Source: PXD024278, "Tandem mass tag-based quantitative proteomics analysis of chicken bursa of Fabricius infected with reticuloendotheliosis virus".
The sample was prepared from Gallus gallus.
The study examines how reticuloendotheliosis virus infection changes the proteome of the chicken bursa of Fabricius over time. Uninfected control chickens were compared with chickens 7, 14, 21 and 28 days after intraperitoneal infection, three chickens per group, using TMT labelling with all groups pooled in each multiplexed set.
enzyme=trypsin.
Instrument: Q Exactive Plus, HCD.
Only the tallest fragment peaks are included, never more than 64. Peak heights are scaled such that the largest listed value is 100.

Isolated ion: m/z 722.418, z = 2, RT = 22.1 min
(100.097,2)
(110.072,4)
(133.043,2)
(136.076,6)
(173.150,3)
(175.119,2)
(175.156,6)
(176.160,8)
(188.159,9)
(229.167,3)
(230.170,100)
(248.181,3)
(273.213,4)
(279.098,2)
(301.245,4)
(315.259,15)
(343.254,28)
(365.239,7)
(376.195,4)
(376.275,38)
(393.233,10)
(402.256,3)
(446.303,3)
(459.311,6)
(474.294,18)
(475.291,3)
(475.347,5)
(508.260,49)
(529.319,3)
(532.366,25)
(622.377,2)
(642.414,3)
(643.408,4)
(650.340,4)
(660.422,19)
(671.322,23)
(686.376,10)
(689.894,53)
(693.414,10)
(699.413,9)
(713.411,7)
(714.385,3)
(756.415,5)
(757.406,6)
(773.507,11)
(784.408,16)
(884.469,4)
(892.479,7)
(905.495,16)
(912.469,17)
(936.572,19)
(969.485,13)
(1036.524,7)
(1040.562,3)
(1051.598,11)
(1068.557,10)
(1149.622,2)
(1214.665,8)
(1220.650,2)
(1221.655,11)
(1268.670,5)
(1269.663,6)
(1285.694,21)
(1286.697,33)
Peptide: (+229.16)-YN(+0.98)YIQGVK(+229.16)
Certainty: 99%
Molecular formula: C62[13C]8H108N12[15N]2O18
Calculated monoisotopic mass: 1442.8175 Da
Bonds covered: 7 of 7
Neutral mass: 1442.821 Da
Peak assignments:
imm. Y: 136.076
whole tag: 230.170
a(1): 365.239
y(1): 376.275
b(1): 393.233
y(2): 475.347
b(2): 508.260
y(3): 532.366
y(4)-H2O: 642.414
y(4): 660.422
b(3): 671.322
prec-H2O^2+: 713.411
a(4): 756.415
y(5): 773.507
b(4): 784.408
a(5): 884.469
b(5): 912.469
y(6): 936.572
b(6): 969.485
a(7): 1040.562
y(7): 1051.598
b(7): 1068.557